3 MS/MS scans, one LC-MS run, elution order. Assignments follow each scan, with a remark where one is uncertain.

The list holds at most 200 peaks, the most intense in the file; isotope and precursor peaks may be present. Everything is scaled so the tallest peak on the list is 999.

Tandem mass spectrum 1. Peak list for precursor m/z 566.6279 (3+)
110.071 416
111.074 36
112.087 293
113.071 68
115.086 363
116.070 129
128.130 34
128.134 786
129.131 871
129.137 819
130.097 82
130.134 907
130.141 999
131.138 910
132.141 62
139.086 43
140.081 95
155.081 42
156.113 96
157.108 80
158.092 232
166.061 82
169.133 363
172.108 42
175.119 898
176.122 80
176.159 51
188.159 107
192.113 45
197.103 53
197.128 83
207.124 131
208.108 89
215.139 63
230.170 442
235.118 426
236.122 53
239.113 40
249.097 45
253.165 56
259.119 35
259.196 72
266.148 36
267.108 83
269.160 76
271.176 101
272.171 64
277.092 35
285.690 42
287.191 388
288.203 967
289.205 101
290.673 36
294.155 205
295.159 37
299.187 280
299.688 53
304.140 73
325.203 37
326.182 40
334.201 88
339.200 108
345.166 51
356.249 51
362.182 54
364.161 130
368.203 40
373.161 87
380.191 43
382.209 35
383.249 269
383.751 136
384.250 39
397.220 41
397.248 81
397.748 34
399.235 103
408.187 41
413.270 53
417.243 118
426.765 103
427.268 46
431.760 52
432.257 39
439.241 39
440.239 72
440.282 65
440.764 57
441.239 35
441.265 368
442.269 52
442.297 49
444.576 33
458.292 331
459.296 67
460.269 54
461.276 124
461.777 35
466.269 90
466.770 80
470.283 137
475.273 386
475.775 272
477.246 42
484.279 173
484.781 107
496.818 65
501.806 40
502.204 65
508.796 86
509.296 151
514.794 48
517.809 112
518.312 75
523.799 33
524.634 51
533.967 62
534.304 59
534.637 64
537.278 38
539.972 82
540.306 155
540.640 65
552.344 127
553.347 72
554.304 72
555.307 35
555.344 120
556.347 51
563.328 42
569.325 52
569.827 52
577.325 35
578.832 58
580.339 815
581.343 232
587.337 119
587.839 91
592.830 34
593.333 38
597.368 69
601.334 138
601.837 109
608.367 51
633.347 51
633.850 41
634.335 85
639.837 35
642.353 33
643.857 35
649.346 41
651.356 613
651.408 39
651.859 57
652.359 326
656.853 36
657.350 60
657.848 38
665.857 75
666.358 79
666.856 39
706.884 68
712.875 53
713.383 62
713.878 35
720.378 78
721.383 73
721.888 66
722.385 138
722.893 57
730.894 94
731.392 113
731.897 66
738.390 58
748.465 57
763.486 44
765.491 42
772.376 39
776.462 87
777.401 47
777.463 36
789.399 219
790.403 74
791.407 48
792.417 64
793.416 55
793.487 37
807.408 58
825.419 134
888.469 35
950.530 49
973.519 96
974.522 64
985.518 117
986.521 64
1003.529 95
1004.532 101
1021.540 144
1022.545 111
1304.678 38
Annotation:
| m/z | ion |
|---|---|
| 175.119 | y1 +R |
| 288.203 | y2 +L |
| 417.243 | y3 +E |
| 554.304 | y4 +H |
| 651.356 | y5 +P |
| 326.182 | y5^2+ |
| 287.191 | b1 +[TMT6plex]-G |
| 441.265 | b3 +PG |
| 597.368 | b4 +R |
| 299.187 | b4^2+ |
| 793.487 | b6 +PV |
| 397.248 | b6^2+ |
| 440.764 | b7^2+ +S |
| 157.108 | y1-18 |
| 158.092 | y1-17 |
| 271.176 | y2-17 |
| 399.235 | y3-18 |
| 537.278 | y4-17 |
| 633.347 | y5-18 |
| 634.335 | y5-17 |
| 720.378 | y6-98 |
| 807.408 | y7-98 |
| 1003.529 | y9-98 |
| 657.350 | y12-98^2+ |
| 580.339 | b4-17 |
| 290.673 | b4-17^2+ |
| 339.200 | b5-17^2+ |
| 776.462 | b6-17 |
| 431.760 | b7-18^2+ |
| 475.273 | b8-98^2+ |
| 523.799 | b9-98^2+ |
| 656.853 | b11-98^2+ |
| 259.196 | a1 |
| 356.249 | a2 |
| 413.270 | a3 |
| 765.491 | a6 |
| 533.967 | precursor-98^3+ |
| 155.081 | internal-PG |
| 169.133 | internal-PV-28 |
| 197.128 | internal-PV |
| 207.124 | internal-PH-28 |
| 235.118 | internal-PH |
| 239.113 | internal-HE-28 |
| 249.097 | internal-HE-18 |
| 267.108 | internal-HE |
| 362.182 | internal-HEL-18 |
| 364.161 | internal-PHE |
| 380.191 | internal-HEL |
| 477.246 | internal-PHEL |
| 110.071 | imm H |
| 112.087 | imm R-17 |
| 230.170 | intact tag |
| 128.130 | reporter ion |
| 128.134 | reporter ion |
| 129.131 | reporter ion |
| 129.137 | reporter ion |
| 130.134 | reporter ion |
| 130.141 | reporter ion |
| 131.138 | reporter ion |
| 111.074 | imm H isotope |
| 132.141 | reporter ion isotope |
| 176.122 | y1 isotope |
| 236.122 | internal-PH isotope |
| 289.205 | y2 isotope |
| 299.688 | b4^2+ isotope |
| 397.748 | b6^2+ isotope |
| 442.269 | b3 isotope |
| 475.775 | b8-98^2+ isotope |
| 534.304 | precursor-98^3+ isotope |
| 534.637 | precursor-98^3+ 2nd isotope |
| 555.307 | y4 isotope |
| 581.343 | b4-17 isotope |
| 652.359 | y5 isotope |
| 657.848 | y12-98^2+ isotope |
| 721.383 | y6-98 isotope |
| 777.463 | b6-17 isotope |
| 1004.532 | y9-98 isotope |
Call: [TMT6plex]-GPGRPVSS[Phospho]PHELR
Confidence: leaning
Close rivals: [TMT6plex]-GPGRPVS[Phospho]SPHELR, doubtful

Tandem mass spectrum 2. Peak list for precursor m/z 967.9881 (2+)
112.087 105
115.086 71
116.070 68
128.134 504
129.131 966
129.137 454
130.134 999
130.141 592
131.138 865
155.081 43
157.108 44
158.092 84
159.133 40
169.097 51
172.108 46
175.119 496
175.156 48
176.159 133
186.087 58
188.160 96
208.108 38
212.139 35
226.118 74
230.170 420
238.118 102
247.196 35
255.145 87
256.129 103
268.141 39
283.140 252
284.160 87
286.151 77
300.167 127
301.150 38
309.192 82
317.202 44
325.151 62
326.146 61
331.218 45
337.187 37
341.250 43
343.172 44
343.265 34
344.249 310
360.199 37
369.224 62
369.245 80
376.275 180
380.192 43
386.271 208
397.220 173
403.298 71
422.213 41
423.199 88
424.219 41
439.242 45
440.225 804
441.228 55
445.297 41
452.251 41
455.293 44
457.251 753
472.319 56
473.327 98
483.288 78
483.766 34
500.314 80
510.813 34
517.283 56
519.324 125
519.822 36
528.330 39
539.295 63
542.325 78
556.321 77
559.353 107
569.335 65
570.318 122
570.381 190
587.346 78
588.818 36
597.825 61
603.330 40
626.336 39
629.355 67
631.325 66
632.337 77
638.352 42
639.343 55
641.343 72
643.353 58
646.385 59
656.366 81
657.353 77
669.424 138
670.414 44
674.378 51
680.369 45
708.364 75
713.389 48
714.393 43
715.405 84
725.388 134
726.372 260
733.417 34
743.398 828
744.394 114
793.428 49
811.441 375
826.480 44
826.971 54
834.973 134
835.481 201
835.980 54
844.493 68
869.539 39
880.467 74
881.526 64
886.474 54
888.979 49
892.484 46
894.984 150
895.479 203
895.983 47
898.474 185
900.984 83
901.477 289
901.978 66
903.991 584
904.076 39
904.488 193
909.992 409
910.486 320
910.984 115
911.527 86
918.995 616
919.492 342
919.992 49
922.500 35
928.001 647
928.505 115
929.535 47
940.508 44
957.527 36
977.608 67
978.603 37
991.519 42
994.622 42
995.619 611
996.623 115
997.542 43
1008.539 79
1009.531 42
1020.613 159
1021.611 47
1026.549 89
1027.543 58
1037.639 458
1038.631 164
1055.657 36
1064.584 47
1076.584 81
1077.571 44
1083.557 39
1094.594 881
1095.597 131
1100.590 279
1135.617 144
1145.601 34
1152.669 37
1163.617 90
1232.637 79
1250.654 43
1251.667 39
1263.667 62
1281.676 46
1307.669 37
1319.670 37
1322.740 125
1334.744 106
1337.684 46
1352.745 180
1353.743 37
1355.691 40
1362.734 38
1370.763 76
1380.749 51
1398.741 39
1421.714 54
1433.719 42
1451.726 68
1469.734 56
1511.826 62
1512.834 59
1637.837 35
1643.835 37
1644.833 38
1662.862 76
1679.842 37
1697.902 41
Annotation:
| m/z | ion |
|---|---|
| 175.119 | y1 +R |
| 360.199 | y3 +GQ |
| 457.251 | y4 +P |
| 556.321 | y5 +V |
| 643.353 | y6 +S |
| 811.441 | y8 +PA |
| 898.474 | y9 +S |
| 997.542 | y10 +V |
| 1094.594 | y11 +P |
| 386.271 | b1 +[TMT6plex]-R |
| 500.314 | b2 +N |
| 587.346 | b3 +S |
| 674.378 | b4 +S |
| 157.108 | y1-18 |
| 158.092 | y1-17 |
| 286.151 | y2-17 |
| 343.172 | y3-17 |
| 439.242 | y4-18 |
| 440.225 | y4-17 |
| 539.295 | y5-17 |
| 793.428 | y8-18 |
| 397.220 | y8-18^2+ |
| 880.467 | y9-18 |
| 1076.584 | y11-18 |
| 1077.571 | y11-17 |
| 1163.617 | y12-98 |
| 1250.654 | y13-98 |
| 1337.684 | y14-98 |
| 1451.726 | y15-98 |
| 483.288 | b2-17 |
| 569.335 | b3-18 |
| 570.318 | b3-17 |
| 656.366 | b4-18 |
| 657.353 | b4-17 |
| 743.398 | b5-98 |
| 1026.549 | b8-98 |
| 597.825 | b10-98^2+ |
| 1281.676 | b11-98 |
| 641.343 | b11-98^2+ |
| 1380.749 | b12-98 |
| 1662.862 | b15-98 |
| 472.319 | a2 |
| 559.353 | a3 |
| 646.385 | a4 |
| 918.995 | precursor-98^2+ |
| 155.081 | internal-PG |
| 169.097 | internal-PA |
| 186.087 | internal-GQ |
| 238.118 | internal-SPA-18 |
| 256.129 | internal-SPA |
| 283.140 | internal-PGQ |
| 284.160 | internal-PVS |
| 452.251 | internal-PVSPA |
| 112.087 | imm R-17 |
| 230.170 | intact tag |
| 128.134 | reporter ion |
| 129.131 | reporter ion |
| 129.137 | reporter ion |
| 130.134 | reporter ion |
| 130.141 | reporter ion |
| 131.138 | reporter ion |
| 441.228 | y4-17 isotope |
| 919.492 | precursor-98^2+ isotope |
| 919.992 | precursor-98^2+ 2nd isotope |
| 1027.543 | b8-98 isotope |
| 1095.597 | y11 isotope |
| 1251.667 | y13-98 isotope |
Call: [TMT6plex]-RNSSS[Phospho]PVSPASVPGQR
Confidence: confident
Calculated mass: 1933.9574 Da
Backbone bonds with an ion: 13 of 15
Order not shown by the fragments: P9-A10, G14-Q15

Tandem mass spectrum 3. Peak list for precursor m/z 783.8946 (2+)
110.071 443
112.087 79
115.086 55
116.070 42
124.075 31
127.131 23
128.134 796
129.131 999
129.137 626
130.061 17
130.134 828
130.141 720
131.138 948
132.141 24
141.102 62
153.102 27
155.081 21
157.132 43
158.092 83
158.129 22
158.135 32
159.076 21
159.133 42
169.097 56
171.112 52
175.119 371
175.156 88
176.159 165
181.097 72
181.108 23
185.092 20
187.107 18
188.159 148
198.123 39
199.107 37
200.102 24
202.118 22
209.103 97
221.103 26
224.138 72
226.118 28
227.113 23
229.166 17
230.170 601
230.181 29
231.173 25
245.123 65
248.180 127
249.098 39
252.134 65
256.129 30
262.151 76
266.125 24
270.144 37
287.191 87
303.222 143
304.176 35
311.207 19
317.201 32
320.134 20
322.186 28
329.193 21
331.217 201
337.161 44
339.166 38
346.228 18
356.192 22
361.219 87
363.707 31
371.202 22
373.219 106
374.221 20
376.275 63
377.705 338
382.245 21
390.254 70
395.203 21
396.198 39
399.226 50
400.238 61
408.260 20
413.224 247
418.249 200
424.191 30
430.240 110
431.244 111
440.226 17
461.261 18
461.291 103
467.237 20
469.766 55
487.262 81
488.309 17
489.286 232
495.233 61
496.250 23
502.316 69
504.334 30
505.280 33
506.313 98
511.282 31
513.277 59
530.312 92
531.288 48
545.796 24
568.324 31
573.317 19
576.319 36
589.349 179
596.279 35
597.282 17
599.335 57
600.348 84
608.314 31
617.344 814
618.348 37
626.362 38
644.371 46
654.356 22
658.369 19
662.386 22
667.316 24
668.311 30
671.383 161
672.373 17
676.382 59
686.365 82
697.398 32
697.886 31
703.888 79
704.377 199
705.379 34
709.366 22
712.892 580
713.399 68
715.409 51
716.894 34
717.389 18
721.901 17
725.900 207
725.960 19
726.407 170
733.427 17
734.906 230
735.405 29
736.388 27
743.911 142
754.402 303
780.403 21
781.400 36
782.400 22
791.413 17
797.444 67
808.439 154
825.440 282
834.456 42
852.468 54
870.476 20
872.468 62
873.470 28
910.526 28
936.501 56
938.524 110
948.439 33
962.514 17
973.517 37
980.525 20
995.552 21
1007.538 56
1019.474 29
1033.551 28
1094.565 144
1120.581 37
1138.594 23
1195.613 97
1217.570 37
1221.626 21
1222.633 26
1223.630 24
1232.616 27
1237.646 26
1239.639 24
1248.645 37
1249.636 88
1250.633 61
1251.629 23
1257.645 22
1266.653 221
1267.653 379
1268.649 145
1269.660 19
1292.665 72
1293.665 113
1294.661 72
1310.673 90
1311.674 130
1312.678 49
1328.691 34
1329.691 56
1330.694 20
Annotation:
| m/z | ion |
|---|---|
| 175.119 | y1 +R |
| 262.151 | y2 +S |
| 361.219 | y3 +V |
| 331.217 | b1 +[TMT6plex]-T |
| 418.249 | b2 +S |
| 489.286 | b3 +A |
| 617.344 | b4 +Q |
| 754.402 | b5 +H |
| 825.440 | b6 +A |
| 413.224 | b6^2+ |
| 938.524 | b7 +L |
| 469.766 | b7^2+ |
| 158.092 | y1-17 |
| 245.123 | y2-17 |
| 430.240 | y4-98 |
| 531.288 | y5-98 |
| 644.371 | y6-98 |
| 715.409 | y7-98 |
| 852.468 | y8-98 |
| 980.525 | y9-98 |
| 1138.594 | y11-98 |
| 400.238 | b2-18 |
| 599.335 | b4-18 |
| 736.388 | b5-18 |
| 511.282 | b8-18^2+ |
| 303.222 | a1 |
| 390.254 | a2 |
| 461.291 | a3 |
| 589.349 | a4 |
| 726.407 | a5 |
| 797.444 | a6 |
| 910.526 | a7 |
| 734.906 | precursor-98^2+ |
| 322.186 | internal-HAL |
| 337.161 | internal-AQH |
| 424.191 | internal-SAQH |
| 110.071 | imm H |
| 112.087 | imm R-17 |
| 230.170 | intact tag |
| 127.131 | reporter ion |
| 128.134 | reporter ion |
| 129.131 | reporter ion |
| 129.137 | reporter ion |
| 130.134 | reporter ion |
| 130.141 | reporter ion |
| 131.138 | reporter ion |
| 132.141 | reporter ion isotope |
| 231.173 | intact tag isotope |
| 618.348 | b4 isotope |
| 735.405 | precursor-98^2+ isotope |
Call: [TMT6plex]-TSAQHALTS[Phospho]VSR
Confidence: fairly confident
Calculated mass: 1565.7766 Da
Backbone bonds with an ion: 10 of 11
Order not shown by the fragments: T8-S9

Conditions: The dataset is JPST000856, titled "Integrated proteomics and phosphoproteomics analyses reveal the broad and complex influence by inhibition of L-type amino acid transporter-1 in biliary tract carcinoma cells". This one is from Homo sapiens. Recorded for this sample: strain: KKU-100; material: biliary tract cancer cells; extract: IMAC phosphopeptide enrichment. Peptides were produced with trypsin as the protease. The mass spectrometer used for acquisition was Q Exactive.